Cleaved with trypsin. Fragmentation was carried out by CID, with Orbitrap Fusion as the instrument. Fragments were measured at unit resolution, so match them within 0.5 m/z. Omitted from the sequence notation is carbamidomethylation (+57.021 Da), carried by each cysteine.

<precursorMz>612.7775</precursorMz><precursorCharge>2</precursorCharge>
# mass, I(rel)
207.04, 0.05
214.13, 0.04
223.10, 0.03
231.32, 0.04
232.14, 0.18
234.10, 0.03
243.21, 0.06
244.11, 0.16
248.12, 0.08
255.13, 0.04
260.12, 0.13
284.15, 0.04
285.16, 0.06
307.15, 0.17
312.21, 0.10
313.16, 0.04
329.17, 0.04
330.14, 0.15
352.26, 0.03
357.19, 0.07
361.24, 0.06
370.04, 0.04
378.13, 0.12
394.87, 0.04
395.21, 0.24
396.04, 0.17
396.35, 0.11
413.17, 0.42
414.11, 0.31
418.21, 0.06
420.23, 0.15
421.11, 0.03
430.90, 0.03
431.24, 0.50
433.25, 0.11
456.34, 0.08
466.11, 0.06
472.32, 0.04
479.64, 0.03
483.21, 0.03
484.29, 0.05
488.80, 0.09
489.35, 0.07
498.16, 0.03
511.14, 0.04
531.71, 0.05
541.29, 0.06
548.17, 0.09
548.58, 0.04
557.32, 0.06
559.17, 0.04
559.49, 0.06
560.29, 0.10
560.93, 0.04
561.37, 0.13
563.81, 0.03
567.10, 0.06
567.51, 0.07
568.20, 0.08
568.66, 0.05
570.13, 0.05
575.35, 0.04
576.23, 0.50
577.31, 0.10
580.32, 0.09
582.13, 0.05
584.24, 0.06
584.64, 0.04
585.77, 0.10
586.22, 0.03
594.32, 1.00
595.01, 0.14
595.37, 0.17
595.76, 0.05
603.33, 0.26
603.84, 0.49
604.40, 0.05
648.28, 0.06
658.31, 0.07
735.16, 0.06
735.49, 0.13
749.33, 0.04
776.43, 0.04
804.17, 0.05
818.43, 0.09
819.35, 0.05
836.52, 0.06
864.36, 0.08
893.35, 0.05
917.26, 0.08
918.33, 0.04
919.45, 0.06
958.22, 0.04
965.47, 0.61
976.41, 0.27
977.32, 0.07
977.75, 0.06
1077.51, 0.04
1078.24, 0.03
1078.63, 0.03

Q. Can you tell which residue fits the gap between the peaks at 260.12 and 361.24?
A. Difference 101.12, in line with threonine (T) (residue mass 101.05).

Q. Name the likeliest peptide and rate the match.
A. CVTESSGATNAK, very high, 99%

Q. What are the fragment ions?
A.
433.25 y4+
561.37 y6+
648.28 y7+
735.49 y8+
864.36 y9+
965.47 y10+
260.12 b2+
361.24 b3+
893.35 b9+
559.17 b5-H2O+
232.14 a2+
603.84 p-H2O++

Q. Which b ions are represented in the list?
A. b2, b3 and b9.

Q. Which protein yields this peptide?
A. Myosin motor domain-containing protein (AB1Y20_003399, A0AB34JD81), residues 344 to 355.